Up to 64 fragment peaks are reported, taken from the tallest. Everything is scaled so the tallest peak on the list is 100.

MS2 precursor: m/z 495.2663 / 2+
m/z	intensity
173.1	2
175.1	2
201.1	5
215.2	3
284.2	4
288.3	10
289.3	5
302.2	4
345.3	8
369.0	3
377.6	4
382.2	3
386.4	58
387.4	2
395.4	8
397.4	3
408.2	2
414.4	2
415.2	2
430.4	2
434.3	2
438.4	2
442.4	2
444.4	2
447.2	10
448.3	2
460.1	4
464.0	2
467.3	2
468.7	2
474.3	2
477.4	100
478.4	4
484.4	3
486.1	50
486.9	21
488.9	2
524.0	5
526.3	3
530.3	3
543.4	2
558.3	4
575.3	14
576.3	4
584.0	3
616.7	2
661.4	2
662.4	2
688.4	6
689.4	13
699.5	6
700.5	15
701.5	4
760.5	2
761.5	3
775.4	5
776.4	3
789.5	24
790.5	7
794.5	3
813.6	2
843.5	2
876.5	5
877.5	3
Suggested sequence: LSTIQNADK
ID confidence: 0.99
Mods: none | Elemental formula: C41H72N12O16 | Calculated mass: 988.5189 Da | Precursor error: -0.9 ppm | Share of listed intensity explained: 50% | Bonds covered: 6 of 8 | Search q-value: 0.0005 | Order taken from the database: N6-D8
Annotation: 386.4 (y7-H2O++), 486.1 (p-H2O++), 789.5 (y7), 700.5 (a7), 575.3 (y5), 288.3 (y5++), 447.2 (y4), 395.4 (y7++), 790.5 (y7 13C), 688.4 (y6), 201.1 (b2), 876.5 (y8), 302.2 (b3), 284.2 (b3-H2O), 558.3 (y5-NH3), 576.3 (y5 13C), 877.5 (y8 13C), 526.3 (b5-NH3), 543.4 (b5), 415.2 (b4), 173.1 (a2), 843.5 (b8), 448.3 (y4 13C)

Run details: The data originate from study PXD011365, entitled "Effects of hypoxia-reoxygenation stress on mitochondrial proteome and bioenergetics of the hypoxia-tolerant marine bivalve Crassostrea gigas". Sample organism: Magallana gigas. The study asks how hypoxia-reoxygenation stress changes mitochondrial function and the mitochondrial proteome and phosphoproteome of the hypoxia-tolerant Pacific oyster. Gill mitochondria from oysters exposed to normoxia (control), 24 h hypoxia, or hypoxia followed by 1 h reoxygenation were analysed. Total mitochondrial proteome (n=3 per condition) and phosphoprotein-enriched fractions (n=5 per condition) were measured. Experimental condition: material: gill mitochondria; extract: phosphoprotein-enriched mitochondrial proteins. The digesting enzyme was trypsin. The fragment scans are low resolution (about ±0.5 m/z).